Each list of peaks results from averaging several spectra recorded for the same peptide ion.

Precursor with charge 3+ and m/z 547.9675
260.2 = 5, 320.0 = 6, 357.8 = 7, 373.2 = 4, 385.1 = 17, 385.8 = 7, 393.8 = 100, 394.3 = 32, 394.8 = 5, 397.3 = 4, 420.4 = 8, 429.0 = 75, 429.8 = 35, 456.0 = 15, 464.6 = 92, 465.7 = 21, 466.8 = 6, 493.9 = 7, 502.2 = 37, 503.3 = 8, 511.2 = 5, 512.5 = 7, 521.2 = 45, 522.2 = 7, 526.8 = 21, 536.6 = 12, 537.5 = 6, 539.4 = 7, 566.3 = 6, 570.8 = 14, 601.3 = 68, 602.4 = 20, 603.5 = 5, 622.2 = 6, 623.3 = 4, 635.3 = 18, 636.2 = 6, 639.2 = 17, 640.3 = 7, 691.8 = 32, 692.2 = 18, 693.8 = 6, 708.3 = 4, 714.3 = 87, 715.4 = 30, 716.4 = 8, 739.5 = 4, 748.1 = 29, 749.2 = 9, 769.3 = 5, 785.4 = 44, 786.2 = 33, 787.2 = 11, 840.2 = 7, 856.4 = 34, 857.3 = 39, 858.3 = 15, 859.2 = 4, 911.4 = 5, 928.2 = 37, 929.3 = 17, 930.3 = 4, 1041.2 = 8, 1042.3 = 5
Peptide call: PLDANQM[Oxidation]AALVELLK (near certain)
Modifications: oxidation on M7
Share of listed intensity explained: 71%
Cleavages seen: 10 of 14
Peak annotations:
260.2 = 5 "y2", 320.0 = 6 "?", 357.8 = 7 "y6^2+", 373.2 = 4 "y3", 385.1 = 17 "?", 385.8 = 7 "?", 393.8 = 100 "b7^2+", 394.3 = 32 "?", 394.8 = 5 "?", 397.3 = 4 "?", 420.4 = 8 "?", 429.0 = 75 "b8^2+ or y8^2+", 429.8 = 35 "?", 456.0 = 15 "?", 464.6 = 92 "b9^2+", 465.7 = 21 "?", 466.8 = 6 "?", 493.9 = 7 "?", 502.2 = 37 "y4", 503.3 = 8 "y4 iso1", 511.2 = 5 "b5", 512.5 = 7 "?", 521.2 = 45 "b10^2+", 522.2 = 7 "?", 526.8 = 21 "?", 536.6 = 12 "?", 537.5 = 6 "?", 539.4 = 7 "?", 566.3 = 6 "y10^2+", 570.8 = 14 "b11^2+", 601.3 = 68 "y5", 602.4 = 20 "y5 iso1", 603.5 = 5 "?", 622.2 = 6 "b6-NH3", 623.3 = 4 "?", 635.3 = 18 "b12^2+", 636.2 = 6 "?", 639.2 = 17 "b6", 640.3 = 7 "b6 iso1", 691.8 = 32 "b13^2+", 692.2 = 18 "?", 693.8 = 6 "?", 708.3 = 4 "?", 714.3 = 87 "y6", 715.4 = 30 "y6 iso1", 716.4 = 8 "?", 739.5 = 4 "?", 748.1 = 29 "b14^2+", 749.2 = 9 "?", 769.3 = 5 "?", 785.4 = 44 "y7", 786.2 = 33 "?", 787.2 = 11 "?", 840.2 = 7 "b8-NH3", 856.4 = 34 "y8", 857.3 = 39 "b8", 858.3 = 15 "b8 iso1", 859.2 = 4 "?", 911.4 = 5 "?", 928.2 = 37 "b9", 929.3 = 17 "b9 iso1", 930.3 = 4 "?", 1041.2 = 8 "?", 1042.3 = 5 "?"

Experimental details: The sample under study is from Escherichia coli. Fragmentation was carried out by CID. Fragment m/z values are accurate only to about 0.5.